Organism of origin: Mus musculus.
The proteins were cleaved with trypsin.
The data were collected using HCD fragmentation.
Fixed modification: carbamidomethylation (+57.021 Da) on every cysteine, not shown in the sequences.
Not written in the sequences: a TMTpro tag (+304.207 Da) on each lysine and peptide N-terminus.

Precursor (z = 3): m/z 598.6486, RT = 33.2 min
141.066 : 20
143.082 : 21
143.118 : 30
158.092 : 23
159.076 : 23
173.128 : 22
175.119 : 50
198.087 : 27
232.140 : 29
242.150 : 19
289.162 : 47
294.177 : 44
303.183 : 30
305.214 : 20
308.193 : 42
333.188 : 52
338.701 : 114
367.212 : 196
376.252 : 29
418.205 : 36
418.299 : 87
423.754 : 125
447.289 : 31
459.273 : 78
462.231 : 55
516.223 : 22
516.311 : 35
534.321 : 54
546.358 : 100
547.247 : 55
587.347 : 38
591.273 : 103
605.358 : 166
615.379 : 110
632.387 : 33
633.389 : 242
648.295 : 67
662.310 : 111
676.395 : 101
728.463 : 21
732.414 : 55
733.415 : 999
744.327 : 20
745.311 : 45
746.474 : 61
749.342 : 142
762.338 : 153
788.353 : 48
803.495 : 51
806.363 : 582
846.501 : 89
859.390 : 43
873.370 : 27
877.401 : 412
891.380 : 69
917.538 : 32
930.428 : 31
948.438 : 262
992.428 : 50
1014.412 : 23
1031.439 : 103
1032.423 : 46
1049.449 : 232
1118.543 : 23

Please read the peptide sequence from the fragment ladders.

Neutral mass 1792.924 Da (precursor m/z 598.6486, 3+).

y-ion ladder, read starting at the C-terminus, from H2O plus a proton (19.018):
y1 175.119: +156.101 = R
y2 232.140: +57.021 = G
y3 333.188: +101.048 = T
y4 462.231: +129.043 = E
y5 591.273: +129.042 = E
y6 662.310: +71.037 = A
y7 749.342: +87.032 = S
y8 806.363: +57.021 = G
y9 877.401: +71.038 = A
y10 948.438: +71.037 = A
y12 1118.543: +170.105 = a mass that would fit A + V, or G + L/I
From the final y ion to the whole peptide (MH+): 675.39 = residues not identified by this step

b fragments, read from the N-terminus, starting with one proton (1.007):
b1 376.252: +375.245 = A with the terminal +304.21
b2 447.289: +71.037 = A
b3 534.321: +87.032 = S
b4 605.358: +71.037 = A
b5 676.395: +71.037 = A
b6 733.415: +57.020 = G
b7 846.501: +113.086 = L/I
b8 917.538: +71.037 = A

It matches AASAAGLAAGSAEETGR, which is 1792.924 Da by calculation. Note that the steps do not separate L from I.

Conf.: 0.99
Fragment ions:
  175.119 y1
  232.140 y2
  333.188 y3
  462.231 y4
  591.273 y5
  662.310 y6
  749.342 y7
  806.363 y8
  877.401 y9
  948.438 y10
  1118.543 y12
  376.252 b1
  447.289 b2
  534.321 b3
  605.358 b4
  676.395 b5
  733.415 b6
  846.501 b7
  917.538 b8
  158.092 y1-NH3
  788.353 y8-H2O
  859.390 y9-H2O
  930.428 y10-H2O
  516.311 b3-H2O
  587.347 b4-H2O
  141.066 int AS-H2O
  143.082 int AA
  159.076 int AS
  242.150 int AGL
  305.214 tag ion